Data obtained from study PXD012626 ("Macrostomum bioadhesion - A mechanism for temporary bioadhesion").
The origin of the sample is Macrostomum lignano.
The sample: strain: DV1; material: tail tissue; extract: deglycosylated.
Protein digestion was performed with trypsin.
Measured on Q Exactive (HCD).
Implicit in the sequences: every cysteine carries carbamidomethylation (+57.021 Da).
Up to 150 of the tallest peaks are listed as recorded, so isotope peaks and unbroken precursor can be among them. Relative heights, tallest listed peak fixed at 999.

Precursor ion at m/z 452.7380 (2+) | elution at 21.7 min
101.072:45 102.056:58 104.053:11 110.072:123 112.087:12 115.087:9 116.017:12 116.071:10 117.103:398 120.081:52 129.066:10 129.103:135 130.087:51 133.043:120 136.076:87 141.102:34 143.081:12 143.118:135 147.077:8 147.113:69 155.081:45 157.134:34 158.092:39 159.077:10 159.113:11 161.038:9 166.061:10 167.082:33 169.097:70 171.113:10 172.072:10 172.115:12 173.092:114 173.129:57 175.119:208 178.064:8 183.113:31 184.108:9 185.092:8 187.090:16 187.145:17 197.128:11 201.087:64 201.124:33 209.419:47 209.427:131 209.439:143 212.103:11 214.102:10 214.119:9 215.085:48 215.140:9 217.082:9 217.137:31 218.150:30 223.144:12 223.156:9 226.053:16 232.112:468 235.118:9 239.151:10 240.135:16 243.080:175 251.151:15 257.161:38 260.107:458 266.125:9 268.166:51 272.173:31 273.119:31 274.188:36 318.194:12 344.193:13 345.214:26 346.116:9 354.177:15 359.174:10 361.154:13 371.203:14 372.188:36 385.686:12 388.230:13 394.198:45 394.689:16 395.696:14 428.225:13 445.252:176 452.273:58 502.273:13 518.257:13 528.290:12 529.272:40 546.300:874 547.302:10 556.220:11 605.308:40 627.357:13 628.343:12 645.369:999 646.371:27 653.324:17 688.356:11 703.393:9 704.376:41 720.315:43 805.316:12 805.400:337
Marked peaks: 175.119 [y1 +R] | 274.188 [y2 +V] | 388.230 [y3 +N] | 445.252 [y4 +G] | 546.300 [y5 +T] | 645.369 [y6 +V] | 805.400 [y7 +C] | 260.107 [b2 +VC] | 359.174 [b3 +V] | 158.092 [y1-NH3] | 257.161 [y2-NH3] | 371.203 [y3-NH3] | 428.225 [y4-NH3] | 528.290 [y5-H2O] | 529.272 [y5-NH3] | 627.357 [y6-H2O] | 628.343 [y6-NH3] | 394.198 [y7-H2O++] | 394.689 [y7-NH3++] | 232.112 [a2] | 159.077 [TG internal] | 172.072 [GN internal] | 173.129 [VT-CO internal] | 183.113 [VT-H2O internal] | 201.124 [VT internal] | 214.119 [NV internal] | 273.119 [TGN internal] | 361.154 [CVT internal] | 372.188 [VTGN internal] | 112.087 [immonium R-NH3] | 133.043 [immonium C(cam)] | 547.302 [y5 isotope] | 646.371 [y6 isotope]
Call: VCVTGNVR (confidence 0.99)
Mods: only the fixed ones
Formula: C36H65N13O12S
Precursor mass error: +2.0 ppm
Intensity explained: 59%